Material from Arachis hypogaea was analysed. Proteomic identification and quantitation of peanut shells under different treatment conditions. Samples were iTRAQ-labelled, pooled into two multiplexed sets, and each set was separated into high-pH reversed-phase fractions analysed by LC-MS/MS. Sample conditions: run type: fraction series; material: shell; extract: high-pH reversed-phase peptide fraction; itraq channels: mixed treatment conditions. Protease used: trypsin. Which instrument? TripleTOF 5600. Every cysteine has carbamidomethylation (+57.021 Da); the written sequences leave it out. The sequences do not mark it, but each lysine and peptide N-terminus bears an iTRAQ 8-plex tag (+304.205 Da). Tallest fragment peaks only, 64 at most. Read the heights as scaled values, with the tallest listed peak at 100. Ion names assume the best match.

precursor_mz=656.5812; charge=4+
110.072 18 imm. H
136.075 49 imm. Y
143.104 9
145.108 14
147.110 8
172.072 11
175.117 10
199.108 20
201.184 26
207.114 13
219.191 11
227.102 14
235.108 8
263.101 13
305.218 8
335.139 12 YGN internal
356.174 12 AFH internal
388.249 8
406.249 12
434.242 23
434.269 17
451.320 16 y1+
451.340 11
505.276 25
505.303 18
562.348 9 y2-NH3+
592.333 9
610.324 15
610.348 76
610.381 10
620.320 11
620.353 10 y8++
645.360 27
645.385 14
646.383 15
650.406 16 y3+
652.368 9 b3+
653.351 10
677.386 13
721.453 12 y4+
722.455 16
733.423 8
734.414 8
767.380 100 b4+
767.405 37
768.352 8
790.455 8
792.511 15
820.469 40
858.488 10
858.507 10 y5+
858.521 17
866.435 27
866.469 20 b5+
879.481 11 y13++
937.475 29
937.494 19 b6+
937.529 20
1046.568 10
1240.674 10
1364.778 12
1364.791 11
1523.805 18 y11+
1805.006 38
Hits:
* EAFDVAYGNIYAFHAAQK (confidence 0.99)
Modified residues: only the fixed ones
Calculated mass: 2622.3692 Da
Error: -28.0 ppm
Matched intensity: 30%
Bond coverage: 10 of 17
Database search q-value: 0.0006
Neutral mass: 2622.296 Da